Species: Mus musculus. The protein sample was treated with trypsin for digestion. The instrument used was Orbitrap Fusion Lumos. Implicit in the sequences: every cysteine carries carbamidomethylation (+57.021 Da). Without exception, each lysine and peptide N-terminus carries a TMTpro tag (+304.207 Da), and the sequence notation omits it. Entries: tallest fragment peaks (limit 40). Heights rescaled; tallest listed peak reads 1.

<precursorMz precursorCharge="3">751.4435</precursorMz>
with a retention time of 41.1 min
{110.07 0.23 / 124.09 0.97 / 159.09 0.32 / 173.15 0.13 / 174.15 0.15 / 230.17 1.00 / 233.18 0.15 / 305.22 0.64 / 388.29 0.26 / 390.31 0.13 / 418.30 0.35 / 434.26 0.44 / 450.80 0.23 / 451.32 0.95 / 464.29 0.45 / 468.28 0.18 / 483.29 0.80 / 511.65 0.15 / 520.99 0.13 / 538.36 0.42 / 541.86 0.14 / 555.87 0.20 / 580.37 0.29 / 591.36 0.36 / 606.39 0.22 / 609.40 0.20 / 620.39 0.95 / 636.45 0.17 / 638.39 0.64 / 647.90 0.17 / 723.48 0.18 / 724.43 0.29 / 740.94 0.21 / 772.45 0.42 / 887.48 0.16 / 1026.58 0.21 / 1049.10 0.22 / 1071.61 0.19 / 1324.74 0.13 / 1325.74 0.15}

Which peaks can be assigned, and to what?
451.32 [y1], 538.36 [y2], 609.40 [y3], 772.45 [y4], 887.48 [y5], 1071.61 [y7], 434.26 [b1], 591.36 [b5 2+], 647.90 [b6 2+], 740.94 [b8 2+], 606.39 [a3], 305.22 [cleaved tag]

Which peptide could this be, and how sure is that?
ESIKDLADYASK
Estimated probability: 99%
Competing matches: none

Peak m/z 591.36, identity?
The peak at m/z 591.36 comes from b5 2+, that is, the first 5 residues (ESIKD), charge 2+.

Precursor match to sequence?
Computed m/z 751.4367, giving +9.1 ppm error.

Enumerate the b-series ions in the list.
b1, b5, b6 and b8.